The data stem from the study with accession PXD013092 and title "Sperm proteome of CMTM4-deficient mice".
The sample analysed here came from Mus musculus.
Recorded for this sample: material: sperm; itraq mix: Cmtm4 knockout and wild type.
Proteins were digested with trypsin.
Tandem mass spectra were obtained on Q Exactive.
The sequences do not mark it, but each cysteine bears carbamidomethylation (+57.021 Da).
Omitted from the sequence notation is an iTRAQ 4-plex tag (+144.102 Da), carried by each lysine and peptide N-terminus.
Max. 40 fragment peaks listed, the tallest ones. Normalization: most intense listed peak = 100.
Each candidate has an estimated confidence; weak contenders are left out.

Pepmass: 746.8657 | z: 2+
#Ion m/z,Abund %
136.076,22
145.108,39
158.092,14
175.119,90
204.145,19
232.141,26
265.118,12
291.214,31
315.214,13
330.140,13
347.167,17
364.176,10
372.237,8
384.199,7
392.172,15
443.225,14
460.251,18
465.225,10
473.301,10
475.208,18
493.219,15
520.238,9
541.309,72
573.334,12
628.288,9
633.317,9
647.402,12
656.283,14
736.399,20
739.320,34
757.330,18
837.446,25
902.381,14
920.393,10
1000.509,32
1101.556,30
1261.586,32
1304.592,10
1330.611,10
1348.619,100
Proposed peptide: SCTYTYLLGDR
Certainty: 0.99
Other possibilities: n/a
Chemical formula: C62[13C]3H101N16[15N]O21S; Theoretical neutral mass: 1491.7150 Da; Precursor mass error: +1.3 ppm; Backbone bonds with an ion: 9 of 10; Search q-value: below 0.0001; Source protein: Persulfide dioxygenase ETHE1, mitochondrial (Ethe1, Q9DCM0); Protein positions: 33-43; Protein's organism: Mus musculus; Precursor neutral mass: 1491.717 Da; Order not shown by the fragments: G9-D10
Assignments: 175.119 (y1), 145.108 (cleaved tag), 739.320 (b5-H2O), 1000.509 (y8), 1261.586 (y10), 1101.556 (y9), 232.141 (b1), 837.446 (y7), 136.076 (immonium Y), 736.399 (y6), 204.145 (a1), 475.208 (b3-H2O), 460.251 (y4), 757.330 (b5), 347.167 (y3), 493.219 (b3), 392.172 (b2), 443.225 (y4-NH3), 158.092 (y1-NH3), 656.283 (b4), 902.381 (b6-H2O), 330.140 (y3-NH3), 265.118 (int. TY), 573.334 (y5), 920.393 (b6), 465.225 (a3), 364.176 (a2), 628.288 (a4)